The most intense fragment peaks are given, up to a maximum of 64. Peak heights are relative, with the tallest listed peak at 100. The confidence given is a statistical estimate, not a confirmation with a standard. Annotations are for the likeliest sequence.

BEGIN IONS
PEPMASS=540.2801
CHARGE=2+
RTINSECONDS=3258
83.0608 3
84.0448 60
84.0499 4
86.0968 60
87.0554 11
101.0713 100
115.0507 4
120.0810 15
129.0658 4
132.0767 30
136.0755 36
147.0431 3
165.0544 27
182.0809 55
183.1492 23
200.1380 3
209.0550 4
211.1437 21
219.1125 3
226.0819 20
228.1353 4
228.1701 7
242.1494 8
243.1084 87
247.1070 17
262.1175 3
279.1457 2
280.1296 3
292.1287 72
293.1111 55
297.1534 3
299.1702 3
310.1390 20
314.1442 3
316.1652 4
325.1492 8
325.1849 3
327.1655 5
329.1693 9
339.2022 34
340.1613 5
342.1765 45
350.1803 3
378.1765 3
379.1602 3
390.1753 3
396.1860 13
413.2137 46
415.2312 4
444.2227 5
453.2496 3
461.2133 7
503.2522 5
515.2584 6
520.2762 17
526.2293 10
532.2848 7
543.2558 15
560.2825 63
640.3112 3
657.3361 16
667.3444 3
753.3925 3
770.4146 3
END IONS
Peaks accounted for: {"y1 +Y": 182.0809, "y2 +Q": 310.1390, "y4 +PL": 520.2762, "y5 +F": 667.3444, "b2 +NQ": 243.1084, "b3 +V": 342.1765, "b4 +A": 413.2137, "b5 +F": 560.2825, "b6 +P": 657.3361, "b7 +L": 770.4146, "y2-H2O": 292.1287, "y2-NH3": 293.1111, "y4-NH3": 503.2522, "b2-NH3": 226.0819, "b3-NH3": 325.1492, "b4-NH3": 396.1860, "b5-NH3": 543.2558, "b6-NH3": 640.3112, "b7-NH3": 753.3925, "a1": 87.0554, "a5": 532.2848, "int PL-CO": 183.1492, "int QV-CO": 200.1380, "int PL": 211.1437, "int AF": 219.1125, "int QV": 228.1353, "int LQ": 242.1494, "int QVA": 299.1702, "int AFP": 316.1652, "int PLQ": 339.2022, "int VAFP": 415.2312, "Q-NH3 immonium": 84.0448, "L/I immonium": 86.0968, "Q immonium": 101.0713, "F immonium": 120.0810, "Y immonium": 136.0755}
Shortlist:
- NQVAFPLQY (99%)
Formula: C51H74N12O14; Calculated monoisotopic mass: 1078.5447 Da; Explained intensity: 84%; Order not fixed by the main ion series: N1-Q2

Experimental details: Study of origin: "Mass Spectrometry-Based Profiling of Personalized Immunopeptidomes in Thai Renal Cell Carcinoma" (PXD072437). The sample comes from Homo sapiens. Immunopeptidomes of renal cell carcinoma tumours from 13 patients were profiled to find tumour-specific HLA class I ligands and neoantigens. Patient exome sequencing gave personalised protein databases. Peptides were identified by database search and de novo sequencing, and each tumour's peptides were fractionated and run as a fraction series. Recorded for this sample: material: kidney tumour tissue; clinical group: renal cell carcinoma; extract: HLA class I immunopeptides (W6/32 immunoprecipitation); fraction: 5. Which protease was used? None; the peptides were measured undigested. Measurements were performed with Q Exactive HF as the instrument.